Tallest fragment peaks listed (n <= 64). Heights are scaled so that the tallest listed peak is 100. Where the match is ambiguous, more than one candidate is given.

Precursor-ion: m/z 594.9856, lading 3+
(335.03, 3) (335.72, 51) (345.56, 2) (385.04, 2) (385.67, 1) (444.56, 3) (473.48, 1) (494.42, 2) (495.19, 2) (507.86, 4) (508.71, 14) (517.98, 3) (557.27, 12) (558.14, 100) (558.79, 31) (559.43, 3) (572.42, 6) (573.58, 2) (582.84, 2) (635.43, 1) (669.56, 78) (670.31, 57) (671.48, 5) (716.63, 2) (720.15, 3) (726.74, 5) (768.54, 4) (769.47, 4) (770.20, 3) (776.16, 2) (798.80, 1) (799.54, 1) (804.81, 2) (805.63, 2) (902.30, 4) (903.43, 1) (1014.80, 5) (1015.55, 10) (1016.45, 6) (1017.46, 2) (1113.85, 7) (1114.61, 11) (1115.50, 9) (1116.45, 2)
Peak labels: y8(2+) = 385.04 | b9(2+) = 508.71 | b10(2+) = 558.14 | y6 = 572.42 | y6 iso1 = 573.58 | y7 = 669.56 | y8 = 768.54 | y15(2+) = 770.20 | b8 = 902.30 | b8 iso1 = 903.43 | b9 = 1015.55 | b9 iso1 = 1016.45 | b10 = 1114.61 | b10 iso1 = 1115.50
Candidate peptides: {"LMVEDGQEIVPGAVVAR": 0.99}
PTMs: none; Matched intensity: 53%; Bonds covered: 5 of 16; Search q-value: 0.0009; Measured neutral mass: 1781.935 Da

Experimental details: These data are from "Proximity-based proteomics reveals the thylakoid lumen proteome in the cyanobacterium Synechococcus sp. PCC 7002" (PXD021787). Species in the dataset: Synechococcus sp. and Picosynechococcus sp. PCC 7002. Sample details: strain: PCC 7002; material: cells; medium: A+ medium, 37 °C, continuous light; treatment: biotin-phenol 2.5 mM 30 min then H2O2 10 mM 1 min (APEX2 labelling); extract: streptavidin enrichment of biotinylated proteins, on-bead trypsin digest. The proteins were cleaved with trypsin. Instrument | Q Exactive HF-X. Fragment m/z values are accurate only to about 0.5.